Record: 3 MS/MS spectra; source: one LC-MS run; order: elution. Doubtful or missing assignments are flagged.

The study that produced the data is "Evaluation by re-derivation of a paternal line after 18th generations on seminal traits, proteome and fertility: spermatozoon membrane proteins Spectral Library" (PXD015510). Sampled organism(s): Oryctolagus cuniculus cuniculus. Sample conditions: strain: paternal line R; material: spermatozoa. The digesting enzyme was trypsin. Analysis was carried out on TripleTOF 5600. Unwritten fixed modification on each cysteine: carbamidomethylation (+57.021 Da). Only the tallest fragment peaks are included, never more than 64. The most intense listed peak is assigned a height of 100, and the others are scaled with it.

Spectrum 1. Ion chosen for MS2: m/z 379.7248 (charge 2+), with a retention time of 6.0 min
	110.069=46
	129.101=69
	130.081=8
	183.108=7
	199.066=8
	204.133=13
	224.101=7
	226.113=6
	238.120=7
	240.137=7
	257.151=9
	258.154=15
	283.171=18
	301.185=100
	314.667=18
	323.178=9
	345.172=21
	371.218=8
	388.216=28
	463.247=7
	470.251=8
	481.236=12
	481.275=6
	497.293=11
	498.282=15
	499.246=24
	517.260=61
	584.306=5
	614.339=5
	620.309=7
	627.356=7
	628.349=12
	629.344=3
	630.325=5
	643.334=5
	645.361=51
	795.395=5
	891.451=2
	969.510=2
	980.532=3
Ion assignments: 204.133 [y2 +GK] | 301.185 [y3 +P] | 388.216 [y4 +S] | 517.260 [y5 +E] | 645.361 [y6 +K] | 323.178 [y6(2+)] | 129.101 [y1-18] | 499.246 [y5-18] | 314.667 [y6-17(2+)] | 345.172 [int KES]
Candidates, best first:
1. LKESPGK	0.95

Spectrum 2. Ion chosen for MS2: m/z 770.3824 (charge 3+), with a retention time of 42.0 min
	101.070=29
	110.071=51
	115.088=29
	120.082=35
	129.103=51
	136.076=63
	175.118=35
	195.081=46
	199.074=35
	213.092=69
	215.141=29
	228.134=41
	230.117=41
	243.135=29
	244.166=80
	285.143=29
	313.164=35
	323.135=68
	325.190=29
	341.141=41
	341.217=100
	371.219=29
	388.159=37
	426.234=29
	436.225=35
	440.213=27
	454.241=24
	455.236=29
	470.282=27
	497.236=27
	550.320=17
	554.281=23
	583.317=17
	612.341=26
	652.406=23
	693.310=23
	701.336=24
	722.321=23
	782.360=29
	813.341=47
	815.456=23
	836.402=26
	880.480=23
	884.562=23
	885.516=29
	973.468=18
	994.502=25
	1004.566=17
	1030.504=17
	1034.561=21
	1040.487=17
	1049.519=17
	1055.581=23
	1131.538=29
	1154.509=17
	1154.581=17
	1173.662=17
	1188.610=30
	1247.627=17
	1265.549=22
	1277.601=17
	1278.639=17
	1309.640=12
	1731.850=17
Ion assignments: no ion series assigned
Candidates, best first: unidentified

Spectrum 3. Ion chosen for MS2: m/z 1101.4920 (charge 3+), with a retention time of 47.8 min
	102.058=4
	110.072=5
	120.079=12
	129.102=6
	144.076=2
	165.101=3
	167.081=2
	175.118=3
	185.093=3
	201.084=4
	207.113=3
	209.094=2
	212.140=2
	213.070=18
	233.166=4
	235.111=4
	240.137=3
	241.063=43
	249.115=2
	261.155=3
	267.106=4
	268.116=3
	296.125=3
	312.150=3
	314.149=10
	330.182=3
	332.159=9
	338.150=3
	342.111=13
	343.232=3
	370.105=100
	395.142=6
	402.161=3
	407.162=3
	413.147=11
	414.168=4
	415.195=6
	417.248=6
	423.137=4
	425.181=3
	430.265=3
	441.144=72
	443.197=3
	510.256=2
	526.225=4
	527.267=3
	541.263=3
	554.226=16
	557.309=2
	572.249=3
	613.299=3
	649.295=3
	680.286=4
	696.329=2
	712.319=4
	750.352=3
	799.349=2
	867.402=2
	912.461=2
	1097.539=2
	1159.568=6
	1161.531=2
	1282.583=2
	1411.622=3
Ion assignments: no ion series assigned
Candidates, best first: none found